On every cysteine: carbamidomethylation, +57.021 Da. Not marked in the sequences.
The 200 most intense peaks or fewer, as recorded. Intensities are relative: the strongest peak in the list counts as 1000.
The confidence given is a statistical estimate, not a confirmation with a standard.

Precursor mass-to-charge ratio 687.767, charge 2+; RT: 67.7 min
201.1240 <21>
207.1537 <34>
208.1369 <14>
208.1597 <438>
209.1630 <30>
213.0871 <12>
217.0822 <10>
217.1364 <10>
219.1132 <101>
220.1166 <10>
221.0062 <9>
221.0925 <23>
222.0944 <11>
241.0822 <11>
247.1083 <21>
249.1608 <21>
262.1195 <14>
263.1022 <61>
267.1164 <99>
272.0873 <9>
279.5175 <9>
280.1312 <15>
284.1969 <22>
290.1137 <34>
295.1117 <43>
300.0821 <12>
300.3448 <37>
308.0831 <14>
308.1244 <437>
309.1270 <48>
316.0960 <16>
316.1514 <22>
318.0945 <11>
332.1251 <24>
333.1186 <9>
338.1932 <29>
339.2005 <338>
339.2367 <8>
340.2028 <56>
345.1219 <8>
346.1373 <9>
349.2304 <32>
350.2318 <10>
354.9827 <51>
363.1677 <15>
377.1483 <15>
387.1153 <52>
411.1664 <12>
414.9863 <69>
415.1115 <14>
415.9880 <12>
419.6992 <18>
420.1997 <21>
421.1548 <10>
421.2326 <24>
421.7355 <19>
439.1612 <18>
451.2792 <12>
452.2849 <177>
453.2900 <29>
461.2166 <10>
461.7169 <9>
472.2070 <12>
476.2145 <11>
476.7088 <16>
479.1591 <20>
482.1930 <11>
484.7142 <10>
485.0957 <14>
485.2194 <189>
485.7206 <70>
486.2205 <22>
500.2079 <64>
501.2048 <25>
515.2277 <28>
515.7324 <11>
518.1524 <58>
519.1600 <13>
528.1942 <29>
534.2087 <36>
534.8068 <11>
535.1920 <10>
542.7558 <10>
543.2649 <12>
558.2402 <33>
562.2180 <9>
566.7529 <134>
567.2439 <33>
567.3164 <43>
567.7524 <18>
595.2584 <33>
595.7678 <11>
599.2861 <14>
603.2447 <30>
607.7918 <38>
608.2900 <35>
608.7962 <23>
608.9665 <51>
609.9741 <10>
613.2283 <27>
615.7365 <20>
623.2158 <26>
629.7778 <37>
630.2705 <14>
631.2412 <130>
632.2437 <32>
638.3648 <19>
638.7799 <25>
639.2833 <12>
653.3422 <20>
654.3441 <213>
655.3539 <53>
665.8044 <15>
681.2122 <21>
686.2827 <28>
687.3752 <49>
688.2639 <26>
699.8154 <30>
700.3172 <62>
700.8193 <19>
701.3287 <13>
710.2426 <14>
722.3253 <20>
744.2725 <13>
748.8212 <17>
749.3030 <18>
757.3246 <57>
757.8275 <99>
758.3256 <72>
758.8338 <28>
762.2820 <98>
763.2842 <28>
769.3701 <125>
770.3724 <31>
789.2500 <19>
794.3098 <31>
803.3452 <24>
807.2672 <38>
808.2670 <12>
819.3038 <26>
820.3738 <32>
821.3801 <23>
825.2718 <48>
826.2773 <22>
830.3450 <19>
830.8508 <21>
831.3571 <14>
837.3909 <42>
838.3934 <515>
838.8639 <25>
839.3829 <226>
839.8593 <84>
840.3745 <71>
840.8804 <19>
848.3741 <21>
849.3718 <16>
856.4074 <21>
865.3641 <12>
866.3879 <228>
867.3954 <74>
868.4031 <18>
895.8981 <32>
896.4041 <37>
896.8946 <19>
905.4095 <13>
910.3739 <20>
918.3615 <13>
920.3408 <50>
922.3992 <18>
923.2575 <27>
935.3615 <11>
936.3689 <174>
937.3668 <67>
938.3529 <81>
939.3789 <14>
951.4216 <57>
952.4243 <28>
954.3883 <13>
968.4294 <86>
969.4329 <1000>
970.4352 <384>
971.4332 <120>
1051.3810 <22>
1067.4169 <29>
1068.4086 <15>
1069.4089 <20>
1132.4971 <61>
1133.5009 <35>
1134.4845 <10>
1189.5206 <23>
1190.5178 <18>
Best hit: SGYMS[Phospho]DSDLMGK[Label:2H(4)], 0.99
Modifications: phosphorylation on S5 and a SILAC label on K12; Formula: C52H80[2H]4N13O24PS2; Cleavages seen: 9 of 11; Taxon: Homo sapiens; Precursor neutral mass: 1373.519 Da
Explained peaks: 208.1597 (y2), 209.1630 (y2 isotope), 221.0925 (internal-GY), 267.1164 (internal-YM-CO), 280.1312 (a3), 290.1137 (b3-H2O), 295.1117 (internal-YM), 300.0821 (internal-DSD-H2O), 308.1244 (b3), 309.1270 (b3 isotope), 316.1514 (internal-SDL), 318.0945 (internal-DSD), 339.2005 (y3), 340.2028 (y3 isotope), 419.6992 (y8-H3PO4^2), 421.1548 (b4-H2O), 439.1612 (b4), 452.2849 (y4), 453.2900 (y4 isotope), 485.0957 (internal-S[Phospho]DSD), 485.2194 (y9-H3PO4^2), 485.7206 (y9-H3PO4^2 isotope), 486.2205 (y9-H3PO4^2 2nd isotope), 534.2087 (y9^2), 566.7529 (y10-H3PO4^2), 567.3164 (y5), 595.2584 (y11-H3PO4^2), 615.7365 (y10^2), 623.2158 (b6-H3PO4), 638.7799 (precursor-H3PO4^2), 639.2833 (precursor-H3PO4^2 isotope), 654.3441 (y6), 710.2426 (b7-H3PO4), 769.3701 (y7), 770.3724 (y7 isotope), 825.2718 (b8-H3PO4), 826.2773 (b8-H3PO4 isotope), 838.3934 (y8-H3PO4), 918.3615 (y8-H2O), 923.2575 (b8), 936.3689 (y8), 937.3668 (y8 isotope), 938.3529 (b9-H3PO4), 969.4329 (y9-H3PO4), 970.4352 (y9-H3PO4 isotope), 971.4332 (y9-H3PO4 2nd isotope), 1067.4169 (y9), 1132.4971 (y10-H3PO4), 1133.5009 (y10-H3PO4 isotope), 1189.5206 (y11-H3PO4), 1190.5178 (y11-H3PO4 isotope)

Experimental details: organism=Homo sapiens. Conditions of this sample: strain: Jurkat (CD22BBz CAR clone) co-incubated with NALM6; material: cells; time: 15 min co-incubation; extract: phosphopeptides (TiO2 and Fe-NTA enrichment); fraction: high pH fraction 6. The proteins had been digested by trypsin. For these measurements the instrument was Q Exactive HF-X and fragmentation was done by HCD.